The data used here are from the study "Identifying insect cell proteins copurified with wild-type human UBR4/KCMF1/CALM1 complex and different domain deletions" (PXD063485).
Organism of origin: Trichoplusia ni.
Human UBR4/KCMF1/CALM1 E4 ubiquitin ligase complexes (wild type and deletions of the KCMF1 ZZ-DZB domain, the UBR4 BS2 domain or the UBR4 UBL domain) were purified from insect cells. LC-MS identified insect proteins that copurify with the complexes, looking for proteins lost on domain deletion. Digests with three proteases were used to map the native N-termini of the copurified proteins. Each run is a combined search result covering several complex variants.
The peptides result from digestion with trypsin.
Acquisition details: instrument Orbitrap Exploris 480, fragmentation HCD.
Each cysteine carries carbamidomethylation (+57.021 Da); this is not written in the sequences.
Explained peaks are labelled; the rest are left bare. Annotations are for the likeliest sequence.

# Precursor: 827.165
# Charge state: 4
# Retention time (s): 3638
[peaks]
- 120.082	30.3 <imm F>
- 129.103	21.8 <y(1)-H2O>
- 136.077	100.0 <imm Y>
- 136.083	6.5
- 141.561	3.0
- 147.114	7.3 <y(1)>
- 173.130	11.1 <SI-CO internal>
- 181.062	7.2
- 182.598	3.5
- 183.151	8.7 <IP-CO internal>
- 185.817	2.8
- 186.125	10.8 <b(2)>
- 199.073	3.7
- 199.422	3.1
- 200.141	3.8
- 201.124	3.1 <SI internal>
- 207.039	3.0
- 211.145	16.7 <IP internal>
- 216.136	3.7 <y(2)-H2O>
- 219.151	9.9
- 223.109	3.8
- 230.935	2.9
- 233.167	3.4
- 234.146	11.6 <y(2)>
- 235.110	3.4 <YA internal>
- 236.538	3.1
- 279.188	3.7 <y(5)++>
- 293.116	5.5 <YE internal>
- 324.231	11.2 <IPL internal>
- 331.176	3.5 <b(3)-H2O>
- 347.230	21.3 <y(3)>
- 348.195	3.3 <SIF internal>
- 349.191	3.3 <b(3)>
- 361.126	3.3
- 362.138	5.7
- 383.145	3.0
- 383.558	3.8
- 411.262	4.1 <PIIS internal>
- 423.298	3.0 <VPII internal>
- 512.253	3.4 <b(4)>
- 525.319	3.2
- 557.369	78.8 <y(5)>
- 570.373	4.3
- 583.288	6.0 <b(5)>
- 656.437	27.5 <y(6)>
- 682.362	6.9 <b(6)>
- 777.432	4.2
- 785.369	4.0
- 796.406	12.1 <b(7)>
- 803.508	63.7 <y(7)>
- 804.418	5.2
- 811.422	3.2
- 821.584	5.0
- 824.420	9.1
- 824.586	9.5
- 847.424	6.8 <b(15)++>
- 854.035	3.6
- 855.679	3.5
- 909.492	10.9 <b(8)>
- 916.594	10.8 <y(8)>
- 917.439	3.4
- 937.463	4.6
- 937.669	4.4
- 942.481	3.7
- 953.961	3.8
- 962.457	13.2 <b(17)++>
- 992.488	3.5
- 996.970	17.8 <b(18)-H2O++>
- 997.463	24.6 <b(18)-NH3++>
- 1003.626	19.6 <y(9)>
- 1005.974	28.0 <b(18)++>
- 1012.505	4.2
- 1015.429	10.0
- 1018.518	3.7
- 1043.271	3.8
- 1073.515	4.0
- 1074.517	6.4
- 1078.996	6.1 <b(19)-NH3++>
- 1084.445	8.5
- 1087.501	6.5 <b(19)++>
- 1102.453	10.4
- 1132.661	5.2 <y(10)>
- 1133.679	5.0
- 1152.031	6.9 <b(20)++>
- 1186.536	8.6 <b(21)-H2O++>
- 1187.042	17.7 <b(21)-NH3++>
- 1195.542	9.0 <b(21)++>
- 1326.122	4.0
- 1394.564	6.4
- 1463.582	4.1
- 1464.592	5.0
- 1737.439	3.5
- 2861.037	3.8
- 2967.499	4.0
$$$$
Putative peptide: GKYYAVNIPLRDGMDDDSYESIFVPIISK
How sure: high
Modified residues: none; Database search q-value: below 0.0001; Neutral mass: 3304.631 Da